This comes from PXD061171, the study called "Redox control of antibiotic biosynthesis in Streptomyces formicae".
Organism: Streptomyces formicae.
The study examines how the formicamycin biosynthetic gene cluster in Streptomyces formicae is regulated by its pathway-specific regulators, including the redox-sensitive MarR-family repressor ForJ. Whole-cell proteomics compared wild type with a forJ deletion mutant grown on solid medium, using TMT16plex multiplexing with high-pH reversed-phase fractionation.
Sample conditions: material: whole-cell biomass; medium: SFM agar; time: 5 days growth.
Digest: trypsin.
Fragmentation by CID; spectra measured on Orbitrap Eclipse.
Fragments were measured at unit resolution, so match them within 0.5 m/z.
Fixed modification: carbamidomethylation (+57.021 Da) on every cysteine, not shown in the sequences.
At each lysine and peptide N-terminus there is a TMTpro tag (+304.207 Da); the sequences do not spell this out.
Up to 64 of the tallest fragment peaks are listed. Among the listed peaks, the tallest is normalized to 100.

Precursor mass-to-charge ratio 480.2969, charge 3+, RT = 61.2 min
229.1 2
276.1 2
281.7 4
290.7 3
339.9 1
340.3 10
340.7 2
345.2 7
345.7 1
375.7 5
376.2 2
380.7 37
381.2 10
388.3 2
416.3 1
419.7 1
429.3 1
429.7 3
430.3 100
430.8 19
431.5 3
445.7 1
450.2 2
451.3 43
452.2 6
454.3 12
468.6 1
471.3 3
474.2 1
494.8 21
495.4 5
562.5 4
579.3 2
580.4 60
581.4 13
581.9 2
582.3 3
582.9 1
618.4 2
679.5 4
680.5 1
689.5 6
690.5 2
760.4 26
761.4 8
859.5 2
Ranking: {"AEIAAVEK": "80%", "DVVAAVEK": "5%"}
Different peptides fit this precursor.
Observed mass: 1437.869 Da
Marked peaks (first sequence):
- y1 +K, 451.3
- y2 +E, 580.4
- y2²⁺, 290.7
- y3 +V, 679.5
- y3²⁺, 340.3
- y4²⁺ +A, 375.7
- b3 +AEI, 618.4
- b4 +A, 689.5
- b4²⁺, 345.2
- b5 +A, 760.4
- b5²⁺, 380.7
- b6 +V, 859.5
- b6²⁺, 430.3
- b7²⁺ +E, 494.8
- y2-H2O, 562.5
- y1 13C, 452.2
- y2 13C, 581.4
- y3 13C, 680.5
- b4 13C, 690.5
- b5 13C, 761.4